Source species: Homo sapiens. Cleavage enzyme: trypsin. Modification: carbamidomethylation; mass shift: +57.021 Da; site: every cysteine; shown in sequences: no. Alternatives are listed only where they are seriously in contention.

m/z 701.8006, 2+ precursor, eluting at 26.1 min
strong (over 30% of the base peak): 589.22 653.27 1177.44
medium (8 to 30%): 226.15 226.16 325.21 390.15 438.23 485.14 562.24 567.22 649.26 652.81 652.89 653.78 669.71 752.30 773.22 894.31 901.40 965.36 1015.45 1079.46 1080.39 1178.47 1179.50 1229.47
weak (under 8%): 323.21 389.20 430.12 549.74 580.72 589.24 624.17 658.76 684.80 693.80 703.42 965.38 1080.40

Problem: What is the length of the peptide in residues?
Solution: Number of residues: 11.

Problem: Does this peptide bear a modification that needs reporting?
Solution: Yes, this peptide has phosphorylation on Y6.

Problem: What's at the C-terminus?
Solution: Arginine, written R.

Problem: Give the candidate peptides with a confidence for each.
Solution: PKPDAY(ph)DMMVR
Probability: 99%

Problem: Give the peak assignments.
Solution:
226.15: b2+
323.21: b3+
438.23: b4+
589.22: y9++
652.81: parent-H3PO4++
653.27: y10++
752.30: b6+
773.22: int. PDAY(ph)DM
894.31: y6+
965.36: y7+
1080.39: y8+
1177.44: y9+

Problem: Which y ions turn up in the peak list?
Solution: y6, y7, y8, y9 and y10.